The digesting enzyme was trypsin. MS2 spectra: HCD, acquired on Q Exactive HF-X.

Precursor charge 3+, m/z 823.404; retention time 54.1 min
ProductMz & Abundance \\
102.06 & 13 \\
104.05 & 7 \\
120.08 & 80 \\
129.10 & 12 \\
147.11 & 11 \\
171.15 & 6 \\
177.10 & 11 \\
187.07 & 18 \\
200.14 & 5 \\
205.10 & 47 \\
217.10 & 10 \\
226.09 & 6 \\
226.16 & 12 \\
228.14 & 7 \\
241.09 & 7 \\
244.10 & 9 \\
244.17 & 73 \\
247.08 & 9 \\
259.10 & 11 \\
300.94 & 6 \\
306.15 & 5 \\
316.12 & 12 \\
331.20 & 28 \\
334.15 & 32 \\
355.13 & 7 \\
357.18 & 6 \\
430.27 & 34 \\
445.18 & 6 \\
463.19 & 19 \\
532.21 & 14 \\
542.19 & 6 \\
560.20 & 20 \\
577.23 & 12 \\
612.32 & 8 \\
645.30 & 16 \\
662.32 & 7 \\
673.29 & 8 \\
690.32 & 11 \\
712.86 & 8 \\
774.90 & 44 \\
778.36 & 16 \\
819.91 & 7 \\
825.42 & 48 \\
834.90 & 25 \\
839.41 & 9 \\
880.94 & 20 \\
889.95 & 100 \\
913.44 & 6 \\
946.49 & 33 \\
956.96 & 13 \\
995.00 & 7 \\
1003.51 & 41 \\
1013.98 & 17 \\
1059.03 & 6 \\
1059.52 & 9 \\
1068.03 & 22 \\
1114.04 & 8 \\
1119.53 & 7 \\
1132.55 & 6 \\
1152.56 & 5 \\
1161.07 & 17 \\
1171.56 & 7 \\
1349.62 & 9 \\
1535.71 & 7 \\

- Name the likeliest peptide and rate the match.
  - FGEENIETPIDRIDYMDVSPK 0.99

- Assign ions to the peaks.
  - 102.06: imm. E
- 104.05: imm. M
- 120.08: imm. F
- 129.10: y1-H2O
- 147.11: y1
- 177.10: a2
- 187.07: GE internal
- 200.14: NI-CO internal
- 205.10: b2
- 226.09: EN-H2O internal
- 226.16: y2-H2O
- 228.14: NI internal
- 241.09: EE-H2O internal
- 244.10: EN internal
- 244.17: y2
- 247.08: MD internal
- 259.10: EE internal
- 306.15: a3
- 316.12: GEE internal
- 331.20: y3
- 334.15: b3
- 357.18: ENI internal
- 430.27: y4
- 445.18: b4-H2O
- 463.19: b4
- 560.20: b5-NH3
- 577.23: b5
- 612.32: y10 2+
- 662.32: a6
- 673.29: b6-NH3
- 690.32: b6
- 774.90: y13 2+
- 825.42: y14 2+
- 839.41: y7
- 880.94: y15-H2O 2+
- 889.95: y15 2+
- 946.49: y16 2+
- 995.00: y17-NH3 2+
- 1003.51: y17 2+
- 1059.03: y18-H2O 2+
- 1059.52: y18-NH3 2+
- 1068.03: y18 2+
- 1132.55: y19 2+
- 1152.56: y20-NH3 2+
- 1161.07: y20 2+

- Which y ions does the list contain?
  y1, y2, y3, y4, y7, y10, y13, y14, y15, y16, y17, y18, y19 and y20.

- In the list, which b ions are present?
  b2, b3, b4, b5 and b6.

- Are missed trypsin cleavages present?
  n = 1; after R12.

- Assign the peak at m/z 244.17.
  That's y2 at m/z 244.17, in other words the last 2 residues (PK), charge 1+.